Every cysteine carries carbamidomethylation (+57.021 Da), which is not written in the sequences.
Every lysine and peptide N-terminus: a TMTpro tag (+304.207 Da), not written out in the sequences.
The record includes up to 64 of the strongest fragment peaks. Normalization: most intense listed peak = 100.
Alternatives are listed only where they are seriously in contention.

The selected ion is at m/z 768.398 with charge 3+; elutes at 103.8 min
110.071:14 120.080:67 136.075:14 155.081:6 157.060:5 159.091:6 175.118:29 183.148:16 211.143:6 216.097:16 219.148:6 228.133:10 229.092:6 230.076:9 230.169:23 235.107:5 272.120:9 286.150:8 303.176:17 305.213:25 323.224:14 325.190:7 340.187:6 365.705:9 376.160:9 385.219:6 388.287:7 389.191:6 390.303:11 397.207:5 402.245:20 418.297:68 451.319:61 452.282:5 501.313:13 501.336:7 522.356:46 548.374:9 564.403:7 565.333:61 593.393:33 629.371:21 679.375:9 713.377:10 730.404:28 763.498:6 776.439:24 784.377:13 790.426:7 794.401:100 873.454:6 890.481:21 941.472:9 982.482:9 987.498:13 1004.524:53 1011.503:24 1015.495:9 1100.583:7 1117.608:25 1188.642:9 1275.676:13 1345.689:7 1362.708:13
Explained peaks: 175.118 y1, 303.176 y2, 402.245 y3, 501.313 y4, 629.371 y5, 776.439 y6, 890.481 y7, 1004.524 y8, 1117.608 y9, 1188.642 y10, 1275.676 y11, 1362.708 y12, 418.297 b1, 565.333 b2, 679.375 b3, 794.401 b4, 941.472 b5, 286.150 y2-NH3, 385.219 y3-NH3, 873.454 y7-NH3, 987.498 y8-NH3, 1100.583 y9-NH3, 1345.689 y12-NH3, 501.336 b2-CH4SO, 730.404 b4-CH4SO, 390.303 a1, 228.133 internal LN, 229.092 internal NN, 230.076 internal ND, 235.107 internal FS, 376.160 internal NNF, 120.080 imm. F, 305.213 intact tag
Call: LM[Oxidation]NDFSSALNNFQVVQR (high, 99%)
PTMs: oxidation on M2
Theoretical neutral mass: 2302.1701 Da
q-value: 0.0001
Order taken from the database: none

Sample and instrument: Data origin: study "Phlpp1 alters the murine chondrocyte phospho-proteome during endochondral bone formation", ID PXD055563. The sample was obtained from Mus musculus. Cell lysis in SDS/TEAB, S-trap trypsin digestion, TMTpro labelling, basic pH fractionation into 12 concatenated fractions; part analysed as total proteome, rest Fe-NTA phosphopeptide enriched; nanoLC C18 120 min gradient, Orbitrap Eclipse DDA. Conditions of this sample: material: chondrocytes; extract: total protein (unenriched); fraction: 11. Protein cleavage by trypsin.